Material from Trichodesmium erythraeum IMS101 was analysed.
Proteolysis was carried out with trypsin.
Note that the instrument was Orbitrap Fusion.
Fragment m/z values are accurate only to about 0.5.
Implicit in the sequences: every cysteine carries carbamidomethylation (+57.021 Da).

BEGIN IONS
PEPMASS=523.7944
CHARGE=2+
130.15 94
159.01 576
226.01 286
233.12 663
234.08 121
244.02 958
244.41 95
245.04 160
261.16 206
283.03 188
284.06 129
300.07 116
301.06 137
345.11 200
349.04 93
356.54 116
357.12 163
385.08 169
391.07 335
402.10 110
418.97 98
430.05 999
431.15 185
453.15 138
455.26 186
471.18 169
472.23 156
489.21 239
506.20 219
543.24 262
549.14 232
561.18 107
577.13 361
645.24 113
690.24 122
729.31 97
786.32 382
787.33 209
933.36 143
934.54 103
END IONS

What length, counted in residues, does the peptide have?
8 residues.

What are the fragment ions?
244.02 y2; 357.12 y3; 543.24 y4; 729.31 y5; 786.32 y6; 933.36 y7; 261.16 b2; 690.24 b5; 226.01 y2-H2O; 300.07 b3-H2O; 233.12 a2; 159.01 Imm-W; 787.33 y6+i; 934.54 y7+i

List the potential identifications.
#1 IFGWWIPK | firm